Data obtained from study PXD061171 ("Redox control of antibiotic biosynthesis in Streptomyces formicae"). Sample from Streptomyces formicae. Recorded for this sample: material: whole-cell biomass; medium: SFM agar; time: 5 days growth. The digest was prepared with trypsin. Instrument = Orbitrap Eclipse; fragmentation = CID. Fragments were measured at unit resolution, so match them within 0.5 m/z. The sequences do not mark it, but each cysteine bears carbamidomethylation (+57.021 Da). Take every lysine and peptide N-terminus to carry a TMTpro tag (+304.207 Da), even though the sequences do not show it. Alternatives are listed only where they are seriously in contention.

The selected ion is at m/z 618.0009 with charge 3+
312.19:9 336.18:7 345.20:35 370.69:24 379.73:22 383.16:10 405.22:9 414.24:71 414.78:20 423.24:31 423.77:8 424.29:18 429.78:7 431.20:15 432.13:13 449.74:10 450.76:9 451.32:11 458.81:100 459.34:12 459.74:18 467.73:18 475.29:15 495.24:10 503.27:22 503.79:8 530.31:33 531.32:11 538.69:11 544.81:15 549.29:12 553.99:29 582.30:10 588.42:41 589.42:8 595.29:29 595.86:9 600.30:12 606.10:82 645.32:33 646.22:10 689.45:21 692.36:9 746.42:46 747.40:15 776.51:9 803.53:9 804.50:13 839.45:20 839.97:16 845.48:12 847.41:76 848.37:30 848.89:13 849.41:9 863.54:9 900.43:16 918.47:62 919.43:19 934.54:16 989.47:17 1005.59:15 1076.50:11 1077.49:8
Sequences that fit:
1) VALTSSAATTDFAHR (confidence 0.99)
Modified residues: only the fixed ones; Precursor error: -0.1 ppm; Intensity explained: 60%; Bond coverage: 13 of 14; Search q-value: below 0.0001; Protein match: Acyl carrier protein (KY5_7991, A0A291QMS7); Protein positions: 59-73; Observed mass: 1850.981 Da; Residues the ladder does not order: V1-A2
What each peak is: 312.19 [y2]; 345.20 [b4 2+]; 383.16 [y3]; 458.81 [b7-H2O 2+]; 467.73 [b7 2+]; 475.29 [b2]; 495.24 [y9 2+]; 503.27 [b8 2+]; 530.31 [y4]; 531.32 [y4 M+1]; 538.69 [y10 2+]; 544.81 [b9-H2O 2+]; 553.99 [b9 2+]; 582.30 [y11 2+]; 588.42 [b3]; 589.42 [b3 M+1]; 645.32 [y5]; 646.22 [y5 M+1]; 689.45 [b4 or y13 2+]; 746.42 [y6]; 747.40 [y6 M+1]; 776.51 [b5]; 839.45 [b14 2+]; 845.48 [b6-H2O]; 847.41 [y7]; 848.37 [y7 M+1]; 863.54 [b6]; 918.47 [y8]; 919.43 [y8 M+1]; 934.54 [b7]; 989.47 [y9]; 1005.59 [b8]; 1076.50 [y10]; 1077.49 [y10 M+1]